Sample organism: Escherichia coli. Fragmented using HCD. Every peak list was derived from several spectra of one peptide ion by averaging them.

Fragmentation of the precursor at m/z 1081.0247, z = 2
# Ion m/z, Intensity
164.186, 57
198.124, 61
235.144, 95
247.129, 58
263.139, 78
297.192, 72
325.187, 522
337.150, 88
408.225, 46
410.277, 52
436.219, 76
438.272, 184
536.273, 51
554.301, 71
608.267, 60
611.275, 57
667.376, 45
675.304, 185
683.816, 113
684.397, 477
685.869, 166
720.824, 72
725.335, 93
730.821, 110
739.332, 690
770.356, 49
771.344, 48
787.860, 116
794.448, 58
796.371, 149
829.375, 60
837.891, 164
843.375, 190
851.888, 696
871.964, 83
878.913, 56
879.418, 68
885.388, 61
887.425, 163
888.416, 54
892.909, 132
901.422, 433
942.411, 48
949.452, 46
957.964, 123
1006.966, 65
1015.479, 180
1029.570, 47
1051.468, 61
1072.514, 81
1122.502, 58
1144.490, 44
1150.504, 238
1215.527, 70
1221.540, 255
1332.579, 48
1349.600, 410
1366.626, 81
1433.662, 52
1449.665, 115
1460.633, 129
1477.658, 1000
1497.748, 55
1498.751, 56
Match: VYAGNEHNH(cam)AAQQPQVLDI
Confidence: highly likely, 95%
PTMs: carbamidomethylation on H9; Molecular formula: C93H141N29O31; Monoisotopic mass: 2160.0348 Da; Intensity explained: 74%; Organism: Escherichia coli
Peak assignments:
| m/z | ion |
|---|---|
| 247.129 | y2 +DI |
| 684.397 | y6 |
| 263.139 | b2 +VY |
| 771.344 | b7 |
| 885.388 | b8 +N |
| 1150.504 | b10 +H(cam)A |
| 1221.540 | b11 +A |
| 611.275 | b11++ |
| 1349.600 | b12 +Q |
| 675.304 | b12++ |
| 1477.658 | b13 +Q |
| 739.332 | b13++ |
| 787.860 | b14++ +P |
| 851.888 | b15++ +Q |
| 901.422 | b16++ +V |
| 957.964 | b17++ +L |
| 1015.479 | b18++ +D |
| 794.448 | y7-H2O |
| 1332.579 | b12-NH3 |
| 1460.633 | b13-NH3 |
| 730.821 | b13-NH3++ |
| 843.375 | b15-NH3++ |
| 892.909 | b16-NH3++ |
| 949.452 | b17-NH3++ |
| 1006.966 | b18-NH3++ |
| 235.144 | a2 |
| 1122.502 | a10 |
| 1449.665 | a13 |
| 1072.514 | parent-NH3++ |
| 325.187 | int PQV |
| 438.272 | int PQVL |